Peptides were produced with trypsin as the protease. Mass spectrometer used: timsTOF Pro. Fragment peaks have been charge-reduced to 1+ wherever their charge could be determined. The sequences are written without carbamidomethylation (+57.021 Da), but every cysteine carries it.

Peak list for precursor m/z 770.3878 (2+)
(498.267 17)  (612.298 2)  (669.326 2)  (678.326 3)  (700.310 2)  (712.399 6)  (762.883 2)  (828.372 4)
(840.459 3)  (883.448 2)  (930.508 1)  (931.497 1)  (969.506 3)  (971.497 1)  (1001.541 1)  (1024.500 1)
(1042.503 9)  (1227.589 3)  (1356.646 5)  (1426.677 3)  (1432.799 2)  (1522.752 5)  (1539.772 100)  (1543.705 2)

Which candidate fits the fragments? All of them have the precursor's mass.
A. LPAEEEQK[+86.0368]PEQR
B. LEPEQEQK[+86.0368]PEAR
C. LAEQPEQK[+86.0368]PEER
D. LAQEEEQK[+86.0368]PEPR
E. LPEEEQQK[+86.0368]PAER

Option D. Matched b and y ions per candidate: 1 for A, 1 for B, 2 for C, 10 for D and 1 for E.

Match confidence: highly likely
Ion assignments: {"498.27": "y4", "669.33": "y10-H2O(2+)", "678.33": "y10(2+)", "700.31": "b6", "712.40": "y5", "828.37": "b7", "840.46": "y6", "969.51": "y7", "1024.50": "b8-H2O", "1042.50": "b8", "1227.59": "y9", "1426.68": "y11", "1539.77": "p"}